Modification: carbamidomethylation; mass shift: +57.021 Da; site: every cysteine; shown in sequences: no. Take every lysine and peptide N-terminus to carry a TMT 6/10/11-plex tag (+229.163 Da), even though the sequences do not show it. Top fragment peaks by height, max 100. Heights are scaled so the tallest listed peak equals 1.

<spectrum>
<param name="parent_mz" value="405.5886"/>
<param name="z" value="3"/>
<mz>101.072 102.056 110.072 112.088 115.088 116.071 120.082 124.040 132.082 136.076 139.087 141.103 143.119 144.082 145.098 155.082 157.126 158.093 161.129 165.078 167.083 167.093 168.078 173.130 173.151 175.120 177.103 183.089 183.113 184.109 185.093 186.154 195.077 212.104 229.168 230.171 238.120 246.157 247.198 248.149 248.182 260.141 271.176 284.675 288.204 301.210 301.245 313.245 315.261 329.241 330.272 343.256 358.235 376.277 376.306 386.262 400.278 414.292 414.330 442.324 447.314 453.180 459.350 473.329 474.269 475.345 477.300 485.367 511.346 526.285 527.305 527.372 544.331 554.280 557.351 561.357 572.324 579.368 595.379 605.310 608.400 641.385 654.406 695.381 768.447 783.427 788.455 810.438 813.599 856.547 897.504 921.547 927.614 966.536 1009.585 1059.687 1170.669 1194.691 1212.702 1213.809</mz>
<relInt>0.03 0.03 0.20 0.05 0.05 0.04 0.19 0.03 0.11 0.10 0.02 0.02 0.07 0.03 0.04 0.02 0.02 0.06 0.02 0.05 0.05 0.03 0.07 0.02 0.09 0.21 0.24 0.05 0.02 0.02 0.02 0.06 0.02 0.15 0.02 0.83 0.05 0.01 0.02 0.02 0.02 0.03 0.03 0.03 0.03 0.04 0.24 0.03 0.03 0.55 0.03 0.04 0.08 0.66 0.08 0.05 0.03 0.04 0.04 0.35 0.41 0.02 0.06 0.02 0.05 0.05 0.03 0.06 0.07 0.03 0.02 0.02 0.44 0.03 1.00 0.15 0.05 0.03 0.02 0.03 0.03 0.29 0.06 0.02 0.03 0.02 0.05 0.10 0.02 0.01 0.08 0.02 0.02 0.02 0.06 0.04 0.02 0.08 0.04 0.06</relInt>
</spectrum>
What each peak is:
376.28 → y1
447.31 → y2
561.36 → y3
329.24 → b1
442.32 → b2
557.35 → b3
654.41 → b4
768.45 → b5
544.33 → y3-NH3
641.39 → y4-NH3
301.25 → a1
414.33 → a2
184.11 → int PN-CO
212.10 → int PN
230.17 → cleaved tag
Likeliest peptide: VLDPNAK
Conf.: 95%
Modifications: only the fixed ones | Precursor mass error: +0.3 ppm | Share of listed intensity explained: 57% | Bond coverage: 6 of 6 | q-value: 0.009 | Source protein: Beta protein (H16_A0011, Q0KFQ8) | Protein's organism: Cupriavidus necator | Neutral mass: 1213.744 Da | Order taken from the database: none

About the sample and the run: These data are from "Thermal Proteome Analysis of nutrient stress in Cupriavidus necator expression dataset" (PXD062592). The sample under study is from Cupriavidus necator H16. Experimental condition: strain: H16; material: cells. The peptides come from proteins digested with trypsin. Spectrometer: Q Exactive. Peaks come from MaxQuant's processed lists, in which most multiply charged fragments are given as 1+.